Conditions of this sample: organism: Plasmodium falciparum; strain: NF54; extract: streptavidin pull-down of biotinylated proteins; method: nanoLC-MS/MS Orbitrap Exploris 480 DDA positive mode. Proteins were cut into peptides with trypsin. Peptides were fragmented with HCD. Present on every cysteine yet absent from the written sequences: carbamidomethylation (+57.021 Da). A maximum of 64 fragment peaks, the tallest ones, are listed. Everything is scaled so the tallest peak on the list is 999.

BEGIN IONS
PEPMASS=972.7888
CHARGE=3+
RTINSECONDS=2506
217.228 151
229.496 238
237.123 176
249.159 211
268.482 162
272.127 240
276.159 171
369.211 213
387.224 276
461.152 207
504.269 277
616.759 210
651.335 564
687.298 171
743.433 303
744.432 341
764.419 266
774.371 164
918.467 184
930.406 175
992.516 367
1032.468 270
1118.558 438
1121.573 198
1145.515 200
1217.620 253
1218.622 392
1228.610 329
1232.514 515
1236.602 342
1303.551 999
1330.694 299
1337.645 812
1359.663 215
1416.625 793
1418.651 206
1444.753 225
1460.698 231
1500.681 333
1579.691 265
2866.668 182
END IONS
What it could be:
1. DGVYLDHETSDALYTDEDLLFDLEK	99%
Chemical formula: C129H190N28O49
Calculated monoisotopic mass: 2915.3236 Da
Precursor mass error: +7.2 ppm
Share of listed intensity explained: 52%
Bonds covered: 12 of 24
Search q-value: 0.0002
Observed mass: 2915.345 Da
Fragment matches:
| m/z | ion |
|---|---|
| 272.127 | b3 |
| 276.159 | y2 |
| 461.152 | internal TDED |
| 504.269 | y4 |
| 616.759 | b11++ |
| 651.335 | y5 |
| 764.419 | y6 |
| 992.516 | y8 |
| 1121.573 | y9 |
| 1232.514 | b11 |
| 1236.602 | y10 |
| 1303.551 | b12 |
| 1337.645 | y11 |
| 1416.625 | b13 |
| 1500.681 | y12 |
| 1579.691 | b14 |